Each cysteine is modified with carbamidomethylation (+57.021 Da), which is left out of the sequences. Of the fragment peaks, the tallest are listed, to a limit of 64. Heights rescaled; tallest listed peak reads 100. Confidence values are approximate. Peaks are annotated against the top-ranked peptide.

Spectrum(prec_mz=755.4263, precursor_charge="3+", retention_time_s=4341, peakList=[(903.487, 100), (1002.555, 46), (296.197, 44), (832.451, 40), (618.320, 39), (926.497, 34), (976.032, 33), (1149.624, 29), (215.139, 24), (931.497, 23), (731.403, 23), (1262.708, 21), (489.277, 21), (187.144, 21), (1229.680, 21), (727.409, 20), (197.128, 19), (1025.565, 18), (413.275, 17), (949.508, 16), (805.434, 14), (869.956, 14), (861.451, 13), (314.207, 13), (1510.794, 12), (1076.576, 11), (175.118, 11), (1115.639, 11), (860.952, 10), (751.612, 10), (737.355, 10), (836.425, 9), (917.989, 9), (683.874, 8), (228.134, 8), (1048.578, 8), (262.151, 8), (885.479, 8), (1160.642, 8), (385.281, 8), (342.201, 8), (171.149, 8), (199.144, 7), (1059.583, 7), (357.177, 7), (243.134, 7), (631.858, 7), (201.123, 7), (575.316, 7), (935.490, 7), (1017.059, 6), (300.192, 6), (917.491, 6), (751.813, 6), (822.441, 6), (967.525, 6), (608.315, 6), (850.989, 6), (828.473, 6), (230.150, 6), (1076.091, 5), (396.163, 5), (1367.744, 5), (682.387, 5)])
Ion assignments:
y8 903.487
y9 1002.555
b3-H2O 296.197
y7 832.451
y5 618.320
y17++ 926.497
y18++ 976.032
b11 1149.624
b2 215.139
y6 731.403
b12 1262.708
y4 489.277
a2 187.144
y11 1229.680
b2-H2O 197.128
y19++ 1025.565
b4 413.275
y15++ 805.434
y16++ 869.956
y16-H2O++ iso1 861.451
b3 314.207
y14 1510.794
y1 175.118
y10 1115.639
y16-H2O++ 860.952
y17-NH3++ 917.989
y12++ 683.874
y2 262.151
y8-H2O 885.479
a4 385.281
int(VLE) 342.201
int(VV-CO) 171.149
int(VV) 199.144
int(LE) 243.134
b12++ 631.858
int(TV) 201.123
b11++ 575.316
y19-NH3++ 1017.059
int(TVV) 300.192
y17-H2O++ 917.491
y18-NH3++ 967.525
y20++ 1076.091
int(GSHN) 396.163
Best match: LTVVLEVGSHNLVATLENLSR - 0.99
PTMs: none
Calculated mass: 2263.2536 Da
Precursor error: +1.5 ppm
Intensity explained: 80%
Backbone bonds with an ion: 18 of 20
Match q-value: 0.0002
Neutral mass: 2263.257 Da
Likely interfering peptide: VQEYKDSLILKAELLITKGFPENIVR, charge 4, m/z 754.93; its peaks: b2 228.134, b3 357.177, y6 727.409, y8 931.497, y10 1160.642

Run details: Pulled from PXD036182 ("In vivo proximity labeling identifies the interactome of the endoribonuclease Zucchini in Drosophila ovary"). The sample was taken from Drosophila melanogaster. Cleavage enzyme: trypsin. The measurements used Orbitrap Eclipse as the mass spectrometer and HCD for fragmentation.